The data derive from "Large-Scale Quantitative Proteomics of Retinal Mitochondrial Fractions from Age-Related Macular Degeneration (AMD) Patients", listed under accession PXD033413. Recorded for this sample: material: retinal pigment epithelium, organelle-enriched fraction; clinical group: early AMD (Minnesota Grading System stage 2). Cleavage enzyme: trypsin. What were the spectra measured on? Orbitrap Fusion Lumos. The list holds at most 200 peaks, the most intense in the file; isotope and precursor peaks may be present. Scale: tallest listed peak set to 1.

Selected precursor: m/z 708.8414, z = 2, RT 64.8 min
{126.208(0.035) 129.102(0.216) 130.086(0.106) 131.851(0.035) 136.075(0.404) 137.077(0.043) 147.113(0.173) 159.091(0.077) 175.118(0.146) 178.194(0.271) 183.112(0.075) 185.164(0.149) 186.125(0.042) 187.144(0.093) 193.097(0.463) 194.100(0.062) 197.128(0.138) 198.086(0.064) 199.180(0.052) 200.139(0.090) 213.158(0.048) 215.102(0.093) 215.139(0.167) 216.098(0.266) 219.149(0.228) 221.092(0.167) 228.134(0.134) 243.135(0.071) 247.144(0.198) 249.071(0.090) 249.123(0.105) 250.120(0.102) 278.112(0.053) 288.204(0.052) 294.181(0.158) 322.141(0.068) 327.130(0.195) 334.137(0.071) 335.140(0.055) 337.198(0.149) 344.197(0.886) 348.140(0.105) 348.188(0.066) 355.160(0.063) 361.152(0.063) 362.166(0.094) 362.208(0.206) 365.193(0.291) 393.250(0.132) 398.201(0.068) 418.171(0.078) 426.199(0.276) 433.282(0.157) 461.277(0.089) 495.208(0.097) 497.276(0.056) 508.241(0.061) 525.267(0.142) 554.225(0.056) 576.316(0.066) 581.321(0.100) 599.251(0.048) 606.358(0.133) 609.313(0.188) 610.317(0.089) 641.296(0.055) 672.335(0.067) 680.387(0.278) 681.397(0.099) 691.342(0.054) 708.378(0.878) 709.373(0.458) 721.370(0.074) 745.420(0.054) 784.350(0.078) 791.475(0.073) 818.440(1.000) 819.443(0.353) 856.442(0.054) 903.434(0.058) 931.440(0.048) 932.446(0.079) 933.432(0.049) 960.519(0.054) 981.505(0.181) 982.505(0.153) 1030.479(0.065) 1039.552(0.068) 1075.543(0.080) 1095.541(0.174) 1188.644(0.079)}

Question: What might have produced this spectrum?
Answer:
* GYTNYPDNVVFK 99%

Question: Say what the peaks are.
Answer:
147.11 y1
294.18 y2
393.25 y3
606.36 y5
818.44 y7
981.51 y8
1095.54 y9
221.09 b2
322.14 b3
599.25 b5
129.10 y1-H2O
130.09 y1-NH3
418.17 b4-H2O
193.10 a2
327.13 int PDN
426.20 int PDNV
525.27 int PDNVV
672.34 int PDNVVF
136.08 imm. Y
137.08 imm. Y+i
194.10 a2+i
819.44 y7+i
982.51 y8+i

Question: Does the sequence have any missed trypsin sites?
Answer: There are none.

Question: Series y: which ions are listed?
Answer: y1, y2, y3, y5, y7, y8 and y9.